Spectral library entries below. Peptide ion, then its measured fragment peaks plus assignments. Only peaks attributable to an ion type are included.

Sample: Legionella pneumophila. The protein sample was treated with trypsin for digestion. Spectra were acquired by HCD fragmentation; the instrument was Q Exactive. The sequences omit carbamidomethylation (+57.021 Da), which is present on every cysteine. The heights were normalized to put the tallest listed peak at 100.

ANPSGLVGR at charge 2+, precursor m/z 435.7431
129.102=3 int(VG-CO)
157.097=16 int(VG)
158.092=9 a2
169.061=28 b2-NH3
175.119=5 y1
185.092=15 int(PS)
186.087=31 b2
212.103=2 int(NP)
224.103=2 int(PSG-H2O)
232.140=9 y2
242.114=3 int(PSG)
258.145=1 int(SGL)
266.113=2 b3-NH3
314.182=2 y3-NH3
327.203=4 int(GLVG)
331.209=14 y3
334.198=2 y7-H2O++
343.203=67 y7++
353.145=1 b4-NH3
355.198=5 int(PSGL)
410.167=1 b5-NH3
444.293=5 y4
454.266=3 int(PSGLV)
501.315=51 y5
570.336=3 y6-H2O
588.347=70 y6
667.389=5 y7-H2O
668.373=2 y7-NH3
685.400=100 y7
How sure: high, 99%

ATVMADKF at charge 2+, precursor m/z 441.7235
104.053=17 imm M
120.081=54 imm F
145.097=81 a2
155.082=29 b2-H2O
166.086=13 y1
173.092=70 b2
173.129=37 int(TV-CO)
183.113=16 int(TV-H2O)
201.124=20 int(TV)
203.085=7 int(MA)
203.122=34 int(VM-CO)
231.117=22 int(VM)
244.129=59 int(DK)
254.150=62 b3-H2O
272.160=11 b3
294.181=52 y2
302.154=7 int(VMA)
315.166=21 int(ADK)
318.112=20 int(MAD)
409.208=31 y3
417.180=14 int(VMAD)
446.207=14 int(MADK)
462.235=8 y4-H2O
480.246=67 y4
593.276=8 y5-H2O
611.286=100 y5
710.355=46 y6
811.401=6 y7
How sure: high, 99%